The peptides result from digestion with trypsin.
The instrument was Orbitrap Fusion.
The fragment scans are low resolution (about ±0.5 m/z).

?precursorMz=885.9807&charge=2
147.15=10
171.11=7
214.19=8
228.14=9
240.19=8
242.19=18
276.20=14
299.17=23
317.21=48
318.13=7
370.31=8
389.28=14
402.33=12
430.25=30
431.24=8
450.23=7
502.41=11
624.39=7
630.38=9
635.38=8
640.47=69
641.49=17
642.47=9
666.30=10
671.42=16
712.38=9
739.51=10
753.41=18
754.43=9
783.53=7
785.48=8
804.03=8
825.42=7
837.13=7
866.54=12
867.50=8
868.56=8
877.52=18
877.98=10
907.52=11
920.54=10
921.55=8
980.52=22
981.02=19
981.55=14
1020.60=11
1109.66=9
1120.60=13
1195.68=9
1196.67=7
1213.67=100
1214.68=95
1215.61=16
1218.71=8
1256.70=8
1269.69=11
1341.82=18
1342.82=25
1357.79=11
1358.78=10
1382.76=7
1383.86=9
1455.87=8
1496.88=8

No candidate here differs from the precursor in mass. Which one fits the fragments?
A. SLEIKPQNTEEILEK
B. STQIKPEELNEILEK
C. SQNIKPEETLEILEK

STQIKPEELNEILEK, candidate B. Counting the matched b and y ions gives 9 for A, 12 for B and 7 for C.

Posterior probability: 99%
Fragment annotation: y1 at 147.15 | y2 at 276.20 | y3 at 389.28 | y4 at 502.41 | y10 at 1213.67 | y11 at 1341.82 | y11^2+ at 671.42 | b3 at 317.21 | b4 at 430.25 | b11 at 1269.69 | b11^2+ at 635.38 | b12 at 1382.76 | y10-H2O at 1195.68 | b2-H2O at 171.11 | b3-H2O at 299.17 | a4 at 402.33 | b4 iso1 at 431.24 | y10 iso1 at 1214.68